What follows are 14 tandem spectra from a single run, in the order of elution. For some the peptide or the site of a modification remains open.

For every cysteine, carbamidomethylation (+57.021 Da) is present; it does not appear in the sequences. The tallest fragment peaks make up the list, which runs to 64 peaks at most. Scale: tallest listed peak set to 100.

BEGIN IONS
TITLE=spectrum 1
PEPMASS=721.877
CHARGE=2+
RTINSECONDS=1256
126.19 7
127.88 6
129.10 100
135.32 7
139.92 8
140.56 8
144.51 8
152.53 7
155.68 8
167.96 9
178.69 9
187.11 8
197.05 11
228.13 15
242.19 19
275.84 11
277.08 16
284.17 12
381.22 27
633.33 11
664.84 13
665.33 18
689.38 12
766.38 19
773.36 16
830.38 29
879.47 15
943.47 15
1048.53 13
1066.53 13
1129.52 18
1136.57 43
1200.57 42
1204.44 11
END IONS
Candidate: IKAGEIGSSAM[Oxidation]PHK as its M+1 isotope (secure, 99%)
Chemical formula: C61H104N18O20S
Theoretical neutral mass: 1440.7395 Da
Explained intensity: 68%
Taxon: Flavobacterium johnsoniae
Observed mass: 1441.739 Da (M+1 peak)
Order not shown by the fragments: G4-E5, S8-M11, H13-K14
Matched peaks:
ion	m/z
y1-H2O	129.10
b2	242.19
y2	284.17
y3	381.22
y13²⁺	664.84
y13²⁺ M+1	665.33
parent-CH4SO²⁺	689.38
y8-CH4SO	766.38
y7	773.36
y8	830.38
y9-CH4SO	879.47
y9	943.47
y11	1129.52
y12-CH4SO	1136.57
y12	1200.57

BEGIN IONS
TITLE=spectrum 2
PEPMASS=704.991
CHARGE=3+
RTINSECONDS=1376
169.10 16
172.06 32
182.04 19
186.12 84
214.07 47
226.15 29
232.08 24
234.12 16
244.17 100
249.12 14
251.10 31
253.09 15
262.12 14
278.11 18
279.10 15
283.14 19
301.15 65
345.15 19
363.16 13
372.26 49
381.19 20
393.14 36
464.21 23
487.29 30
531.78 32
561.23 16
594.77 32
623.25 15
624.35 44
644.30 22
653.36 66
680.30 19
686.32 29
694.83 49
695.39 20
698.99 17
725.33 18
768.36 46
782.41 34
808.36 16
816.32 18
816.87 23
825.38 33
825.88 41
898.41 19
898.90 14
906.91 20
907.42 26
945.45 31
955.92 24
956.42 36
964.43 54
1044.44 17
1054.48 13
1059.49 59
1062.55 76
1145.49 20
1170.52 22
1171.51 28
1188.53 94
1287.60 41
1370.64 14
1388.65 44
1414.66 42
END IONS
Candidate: GKDYNFTVENM[Dioxidation]SAHDKPK (probable, 90%)
Chemical formula: C90H137N25O32S
Theoretical neutral mass: 2111.9582 Da
Explained intensity: 76%
Taxon: Flavobacterium johnsoniae
Observed mass: 2111.951 Da
Order not shown by the fragments: G1-K2, P17-K18
Matched peaks:
ion	m/z
b2-NH3	169.10
b2	186.12
y2-H2O	226.15
internal-NF-CO	234.12
y2	244.17
internal-FT	249.12
internal-DY-CO	251.10
internal-HD	253.09
internal-NF	262.12
internal-YN	278.11
internal-DY	279.10
b3-H2O	283.14
b3	301.15
b6²⁺	363.16
y3	372.26
internal-HDK	381.19
internal-DYN	393.14
b4	464.21
y4	487.29
b5-NH3	561.23
y10²⁺	594.77
y5	624.35
y11²⁺	644.30
y12-NH3²⁺	686.32
y12²⁺	694.83
y6	695.39
parent-H2O³⁺	698.99
b6	725.33
y13²⁺	768.36
y7	782.41
b7-H2O	808.36
y14-NH3²⁺	816.87
y14²⁺	825.38
y14²⁺ M+1	825.88
y15²⁺	906.91
b8-H2O	907.42
y8	945.45
y16-NH3²⁺	955.92
y16-NH3²⁺ M+1	956.42
y16²⁺	964.43
b9	1054.48
y9	1059.49
y10-H2O	1170.52
y10-H2O M+1	1171.51
y10	1188.53
y11	1287.60
y12-H2O	1370.64
y12	1388.65

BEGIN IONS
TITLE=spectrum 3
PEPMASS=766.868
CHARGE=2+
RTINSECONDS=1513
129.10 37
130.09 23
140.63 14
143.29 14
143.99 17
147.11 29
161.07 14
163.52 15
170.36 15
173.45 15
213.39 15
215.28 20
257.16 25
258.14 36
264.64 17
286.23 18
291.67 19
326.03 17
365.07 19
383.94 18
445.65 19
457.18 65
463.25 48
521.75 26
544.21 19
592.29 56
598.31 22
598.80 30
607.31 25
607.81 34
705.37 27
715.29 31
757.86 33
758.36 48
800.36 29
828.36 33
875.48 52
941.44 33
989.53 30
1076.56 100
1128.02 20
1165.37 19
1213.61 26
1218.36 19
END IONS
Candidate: TW[Dioxidation]HSNGIIESTQK (probable, 90%)
Chemical formula: C65H101N19O24
Theoretical neutral mass: 1531.7267 Da
Explained intensity: 72%
Taxon: Flavobacterium johnsoniae
Observed mass: 1531.721 Da
Order not shown by the fragments: T1-W2, S10-Q12
Matched peaks:
ion	m/z
y1-H2O	129.10
y1-NH3	130.09
y1	147.11
y2-H2O	257.16
y2-NH3	258.14
b3	457.18
y4	463.25
b4	544.21
y5	592.29
y11-H2O²⁺	598.31
y11-NH3²⁺	598.80
y11²⁺	607.31
y11²⁺ M+1	607.81
y6	705.37
b6	715.29
parent-H2O²⁺	757.86
parent-NH3²⁺	758.36
a7	800.36
b7	828.36
y8	875.48
b8	941.44
y9	989.53
y10	1076.56
y11	1213.61

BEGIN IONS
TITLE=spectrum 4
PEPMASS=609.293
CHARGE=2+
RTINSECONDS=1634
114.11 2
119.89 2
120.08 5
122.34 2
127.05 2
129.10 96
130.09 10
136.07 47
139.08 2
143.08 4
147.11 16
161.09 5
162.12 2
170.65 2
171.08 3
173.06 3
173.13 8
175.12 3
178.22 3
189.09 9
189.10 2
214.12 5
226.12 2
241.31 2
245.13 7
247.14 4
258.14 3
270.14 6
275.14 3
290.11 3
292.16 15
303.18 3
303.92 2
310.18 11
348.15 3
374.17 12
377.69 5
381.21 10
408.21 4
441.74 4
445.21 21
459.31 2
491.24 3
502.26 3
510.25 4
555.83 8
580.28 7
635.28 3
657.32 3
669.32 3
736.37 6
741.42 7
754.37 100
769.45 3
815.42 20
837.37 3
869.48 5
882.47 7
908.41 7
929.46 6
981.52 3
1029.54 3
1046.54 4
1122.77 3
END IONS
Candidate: GDYKPFEAYK (secure, 99%)
Chemical formula: C58H80N12O17
Theoretical neutral mass: 1216.5764 Da
Explained intensity: 70%
Taxon: Flavobacterium johnsoniae
Observed mass: 1216.571 Da
Order not shown by the fragments: G1-D2
Matched peaks:
ion	m/z
imm F	120.08
y1-H2O	129.10
y1-NH3	130.09
imm Y	136.07
y1	147.11
b2	173.06
internal-PF	245.13
y2-H2O	292.16
y2	310.18
internal-FEA	348.15
internal-PFE	374.17
y6²⁺	377.69
y3	381.21
y7²⁺	441.74
internal-PFEA	445.21
internal-KPFE	502.26
y4	510.25
y5	657.32
y6-H2O	736.37
y6	754.37
b7	837.37
y7	882.47
b8	908.41

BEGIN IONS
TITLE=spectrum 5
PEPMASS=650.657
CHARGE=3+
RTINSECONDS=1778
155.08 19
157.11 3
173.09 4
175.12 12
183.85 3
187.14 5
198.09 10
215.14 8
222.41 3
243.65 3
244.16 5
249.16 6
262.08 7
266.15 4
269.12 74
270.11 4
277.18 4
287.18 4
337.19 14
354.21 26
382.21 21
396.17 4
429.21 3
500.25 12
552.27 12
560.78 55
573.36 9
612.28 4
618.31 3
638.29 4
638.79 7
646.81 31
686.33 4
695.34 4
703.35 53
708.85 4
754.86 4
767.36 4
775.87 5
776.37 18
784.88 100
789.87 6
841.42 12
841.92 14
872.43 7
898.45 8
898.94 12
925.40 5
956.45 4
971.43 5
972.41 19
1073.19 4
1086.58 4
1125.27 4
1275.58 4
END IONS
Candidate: [Delta:H(2)C(2)]-AGNIYIGDFGNNDNKRR (probable, 85%)
Theoretical neutral mass: 1948.9504 Da
Explained intensity: 74%
Taxon: Flavobacterium johnsoniae
Observed mass: 1948.949 Da
Order not shown by the fragments: G7-D8, F9-D13, N14-R16
Matched peaks:
ion	m/z
b2	155.08
y1-H2O	157.11
y1	175.12
b3	269.12
y4²⁺	287.18
a4	354.21
b4	382.21
y9-NH3²⁺	552.27
y9²⁺	560.78
y4	573.36
y16³⁺	618.31
y11-NH3²⁺	638.29
y11-NH3²⁺ M+1	638.79
y11²⁺	646.81
y12²⁺	703.35
y13-H2O²⁺	775.87
y13-NH3²⁺	776.37
y13²⁺	784.88
y14²⁺	841.42
y14²⁺ M+1	841.92
y15²⁺	898.45
y15²⁺ M+1	898.94
y11-NH3	1275.58

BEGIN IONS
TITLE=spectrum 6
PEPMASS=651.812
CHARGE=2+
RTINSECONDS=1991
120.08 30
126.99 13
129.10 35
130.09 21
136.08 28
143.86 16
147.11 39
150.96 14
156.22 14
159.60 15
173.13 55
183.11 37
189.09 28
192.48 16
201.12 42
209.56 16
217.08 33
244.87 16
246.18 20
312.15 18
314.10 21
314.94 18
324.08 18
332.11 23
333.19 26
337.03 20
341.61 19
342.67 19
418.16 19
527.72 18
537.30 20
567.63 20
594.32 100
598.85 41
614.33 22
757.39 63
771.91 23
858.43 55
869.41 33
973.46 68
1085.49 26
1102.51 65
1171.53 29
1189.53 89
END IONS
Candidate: LSEDTYGW[Trp->Kynurenin]TVK (probable, 90%)
Chemical formula: C58H87N13O21
Theoretical neutral mass: 1301.6139 Da
Explained intensity: 65%
Taxon: Flavobacterium johnsoniae
Observed mass: 1301.609 Da
Order not shown by the fragments: W8-T9
Matched peaks:
ion	m/z
y1-H2O	129.10
y1-NH3	130.09
imm Y	136.08
y1	147.11
a2	173.13
b2-H2O	183.11
internal-SE-CO	189.09
b2	201.12
internal-SE	217.08
y2	246.18
b3-H2O	312.15
internal-SED-H2O	314.10
internal-SED	332.11
y4	537.30
y5	594.32
y6	757.39
y7	858.43
y8	973.46
y9	1102.51
y10-H2O	1171.53
y10	1189.53

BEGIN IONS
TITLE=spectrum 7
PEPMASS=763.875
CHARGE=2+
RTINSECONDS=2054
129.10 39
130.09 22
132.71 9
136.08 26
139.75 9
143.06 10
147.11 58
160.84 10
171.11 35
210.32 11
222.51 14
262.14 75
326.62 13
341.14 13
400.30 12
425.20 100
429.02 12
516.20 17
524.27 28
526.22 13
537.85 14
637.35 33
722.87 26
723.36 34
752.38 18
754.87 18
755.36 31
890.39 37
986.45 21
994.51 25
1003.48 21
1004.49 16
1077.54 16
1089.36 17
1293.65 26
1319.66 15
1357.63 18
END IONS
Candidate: [Acetyl]-KNTM[Oxidation]IEDIVYDK (probable, 85%)
Chemical formula: C66H107N15O24S
Theoretical neutral mass: 1525.7334 Da
Explained intensity: 66%
Taxon: Flavobacterium johnsoniae
Observed mass: 1525.735 Da
Order not shown by the fragments: N2-M4, I5-E6
Matched peaks:
ion	m/z
y1-H2O	129.10
y1-NH3	130.09
imm Y	136.08
y1	147.11
b1	171.11
y2	262.14
y3	425.20
y4	524.27
y5	637.35
y6	752.38
parent-H2O²⁺	754.87
parent-NH3²⁺	755.36
b7	890.39
b8-NH3	986.45
y8	994.51
b8	1003.48
y9-CH4SO	1077.54

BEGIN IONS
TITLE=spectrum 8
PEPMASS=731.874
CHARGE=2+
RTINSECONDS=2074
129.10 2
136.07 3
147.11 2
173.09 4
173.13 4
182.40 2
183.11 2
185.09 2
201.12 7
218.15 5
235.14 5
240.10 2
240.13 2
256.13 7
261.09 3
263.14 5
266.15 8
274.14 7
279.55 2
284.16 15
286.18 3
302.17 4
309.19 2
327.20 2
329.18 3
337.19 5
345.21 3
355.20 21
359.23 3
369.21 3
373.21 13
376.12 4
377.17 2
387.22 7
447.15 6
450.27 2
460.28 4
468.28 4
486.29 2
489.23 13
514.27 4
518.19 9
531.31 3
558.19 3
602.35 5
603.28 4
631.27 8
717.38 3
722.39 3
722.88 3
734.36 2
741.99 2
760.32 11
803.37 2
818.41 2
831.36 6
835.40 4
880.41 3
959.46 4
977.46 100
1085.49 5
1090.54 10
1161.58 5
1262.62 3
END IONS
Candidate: VTTAIPM[Dioxidation]DAALEAK (probable, 90%)
Chemical formula: C62H107N15O23S
Theoretical neutral mass: 1461.7385 Da
Explained intensity: 75%
Taxon: Flavobacterium johnsoniae
Observed mass: 1461.733 Da
Order not shown by the fragments: V1-T2, L11-E12
Matched peaks:
ion	m/z
y1-H2O	129.10
y1	147.11
internal-TA	173.09
a2	173.13
b2-H2O	183.11
b2	201.12
y2	218.15
internal-TTA-H2O	256.13
internal-PM[Dioxidation]	261.09
internal-TTA	274.14
b3-H2O	284.16
internal-TAI	286.18
b3	302.17
y3-H2O	329.18
a4	345.21
b4-H2O	355.20
b4	373.21
internal-PM[Dioxidation]D	376.12
internal-TTAI	387.22
internal-PM[Dioxidation]DA	447.15
y4	460.28
b5-H2O	468.28
b5	486.29
y9²⁺	489.23
internal-PM[Dioxidation]DAA	518.19
y5	531.31
y6	602.35
internal-PM[Dioxidation]DAAL	631.27
y7	717.38
y8	880.41
y9-H2O	959.46
y9	977.46
y10	1090.54
y11	1161.58
y12	1262.62

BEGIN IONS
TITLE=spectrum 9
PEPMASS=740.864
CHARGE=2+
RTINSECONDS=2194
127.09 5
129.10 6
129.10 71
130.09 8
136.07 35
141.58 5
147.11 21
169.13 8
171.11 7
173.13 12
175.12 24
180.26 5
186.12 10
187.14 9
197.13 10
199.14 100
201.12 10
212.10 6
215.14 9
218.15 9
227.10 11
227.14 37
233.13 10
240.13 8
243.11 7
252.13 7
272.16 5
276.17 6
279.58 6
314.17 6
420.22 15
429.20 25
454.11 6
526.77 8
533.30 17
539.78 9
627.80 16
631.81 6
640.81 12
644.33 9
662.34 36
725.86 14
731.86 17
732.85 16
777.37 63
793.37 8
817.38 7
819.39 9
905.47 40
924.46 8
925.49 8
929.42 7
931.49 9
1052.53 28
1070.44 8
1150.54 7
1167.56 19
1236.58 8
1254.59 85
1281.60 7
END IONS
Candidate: [Delta:H(2)C(2)]-SLSDFKDEIASSR (favoured, 80%)
Observed mass: 1479.713 Da
Matched peaks:
ion	m/z
internal-LS-CO	173.13
y1	175.12
a2	199.14
internal-LS	201.12
b2	227.14
internal-IAS	272.16
internal-FK	276.17
b3	314.17
y4	420.22
b4	429.20
y9²⁺	526.77
y5	533.30
y11²⁺	627.80
y6-H2O	644.33
y6	662.34
parent-H2O²⁺	731.86
y7	777.37
b7	819.39
y8	905.47
y9	1052.53
y10-NH3	1150.54
y10	1167.56
y11-H2O	1236.58
y11	1254.59

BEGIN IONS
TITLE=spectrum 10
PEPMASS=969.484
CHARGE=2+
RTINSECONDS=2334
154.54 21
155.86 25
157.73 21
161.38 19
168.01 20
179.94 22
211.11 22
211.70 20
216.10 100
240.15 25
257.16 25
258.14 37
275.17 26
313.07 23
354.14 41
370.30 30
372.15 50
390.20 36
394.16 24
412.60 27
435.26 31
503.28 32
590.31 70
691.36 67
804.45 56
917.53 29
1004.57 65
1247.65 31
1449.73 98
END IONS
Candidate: NTSSVTTNESLLTSLDQK (secure, 99%)
Chemical formula: C79H136N22O34
Theoretical neutral mass: 1936.9589 Da
Explained intensity: 66%
Taxon: Flavobacterium johnsoniae
Observed mass: 1936.953 Da
Order not shown by the fragments: N1-T2, S3-V5, N8-E9, Q17-K18
Matched peaks:
ion	m/z
b2	216.10
y2-H2O	257.16
y2-NH3	258.14
y2	275.17
b4-H2O	372.15
y3	390.20
y4	503.28
y5	590.31
y6	691.36
y7	804.45
y8	917.53
y9	1004.57
y11	1247.65
y13	1449.73

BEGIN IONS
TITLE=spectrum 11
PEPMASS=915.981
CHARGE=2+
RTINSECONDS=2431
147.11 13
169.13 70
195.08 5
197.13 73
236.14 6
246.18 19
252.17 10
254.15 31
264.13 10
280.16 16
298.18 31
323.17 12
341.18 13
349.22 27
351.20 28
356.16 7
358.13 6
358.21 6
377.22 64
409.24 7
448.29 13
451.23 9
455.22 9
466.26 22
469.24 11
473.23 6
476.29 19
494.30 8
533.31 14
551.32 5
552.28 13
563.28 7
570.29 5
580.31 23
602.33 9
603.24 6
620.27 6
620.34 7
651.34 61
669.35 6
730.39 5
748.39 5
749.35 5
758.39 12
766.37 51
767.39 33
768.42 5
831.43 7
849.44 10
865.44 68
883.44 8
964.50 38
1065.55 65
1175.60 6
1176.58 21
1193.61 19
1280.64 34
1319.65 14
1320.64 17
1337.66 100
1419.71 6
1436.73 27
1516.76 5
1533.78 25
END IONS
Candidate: [Delta:H(2)C(2)]-IGTPVGSQTVVDANGYVK (favoured, 80%)
Observed mass: 1829.947 Da
Matched peaks:
ion	m/z
y1	147.11
a2	169.13
b2	197.13
y2	246.18
internal-PVG	254.15
b3-H2O	280.16
b3	298.18
internal-PVGS	341.18
internal-DANG	358.13
b4-H2O	377.22
y3	409.24
y4	466.26
internal-PVGSQ	469.24
b5-H2O	476.29
b5	494.30
b6-H2O	533.31
b6	551.32
y5-NH3	563.28
internal-PVGSQT	570.29
y5	580.31
b7-H2O	620.34
y6	651.34
b8-H2O	748.39
y7-NH3	749.35
y15-H2O²⁺	758.39
y7	766.37
y15²⁺	767.39
b9-H2O	849.44
y8	865.44
y9	964.50
y10	1065.55
y11-H2O	1175.60
y11-NH3	1176.58
y11	1193.61
y12	1280.64
y13-H2O	1319.65
y13-NH3	1320.64
y13	1337.66
y14-NH3	1419.71
y14	1436.73
y15-NH3	1516.76
y15	1533.78

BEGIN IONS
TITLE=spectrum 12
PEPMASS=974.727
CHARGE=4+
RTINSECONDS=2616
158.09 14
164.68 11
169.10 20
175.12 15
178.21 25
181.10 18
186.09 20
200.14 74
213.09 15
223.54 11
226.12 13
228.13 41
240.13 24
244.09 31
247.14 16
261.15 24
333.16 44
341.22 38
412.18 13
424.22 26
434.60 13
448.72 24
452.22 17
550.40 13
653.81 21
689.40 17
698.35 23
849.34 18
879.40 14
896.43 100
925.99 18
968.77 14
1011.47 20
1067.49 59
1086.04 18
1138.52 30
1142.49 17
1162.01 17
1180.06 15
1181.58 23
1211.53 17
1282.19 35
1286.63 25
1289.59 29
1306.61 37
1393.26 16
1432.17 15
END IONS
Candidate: NILAKLNYVNQNYKDYSQFVGDPAAGNPNNFYGGK as its M+2 isotope (uncertain, 50%)
Observed mass: 3894.879 Da (M+2 peak)
Matched peaks:
ion	m/z
internal-PA	169.10
a2	200.14
internal-DP	213.09
b2	228.13
internal-PAA	240.13
internal-FV	247.14
y3	261.15
b3	341.22
y4	424.22
y8²⁺	448.72
y13²⁺	653.81
y8-NH3	879.40
y8	896.43
y10	1067.49
y11	1138.52
y13-NH3	1289.59
y13	1306.61

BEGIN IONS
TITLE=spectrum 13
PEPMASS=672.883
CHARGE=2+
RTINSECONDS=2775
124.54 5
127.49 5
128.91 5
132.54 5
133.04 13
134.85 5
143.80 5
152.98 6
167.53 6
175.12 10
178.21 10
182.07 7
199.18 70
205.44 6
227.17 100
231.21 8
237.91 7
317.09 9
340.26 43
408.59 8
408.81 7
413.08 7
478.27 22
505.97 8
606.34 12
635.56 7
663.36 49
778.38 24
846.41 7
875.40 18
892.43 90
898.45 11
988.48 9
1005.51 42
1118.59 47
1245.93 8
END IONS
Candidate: IILINN[Deamidated]GGGGIFR (secure, 99%)
Chemical formula: C61H101N17O17
Theoretical neutral mass: 1343.7561 Da
Explained intensity: 73%
Taxon: Flavobacterium johnsoniae
Observed mass: 1343.751 Da
Order not shown by the fragments: G8-F12
Matched peaks:
ion	m/z
y1	175.12
a2	199.18
b2	227.17
b3	340.26
y6	606.34
y7	663.36
y8	778.38
y9-NH3	875.40
y9	892.43
y10-NH3	988.48
y10	1005.51
y11	1118.59

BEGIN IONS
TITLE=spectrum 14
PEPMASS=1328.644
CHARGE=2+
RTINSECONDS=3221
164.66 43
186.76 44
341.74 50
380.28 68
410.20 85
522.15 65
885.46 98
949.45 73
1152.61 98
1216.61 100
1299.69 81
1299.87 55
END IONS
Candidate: no reliable match
Observed mass: 2655.273 Da

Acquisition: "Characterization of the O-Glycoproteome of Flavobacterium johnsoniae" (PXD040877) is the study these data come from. Sample from Flavobacterium johnsoniae UW101. Experimental condition: strain: UW101; extract: SDS-PAGE gel bands, trypsin digest. The enzyme used for digestion was trypsin. The spectra were recorded on Orbitrap Fusion Lumos.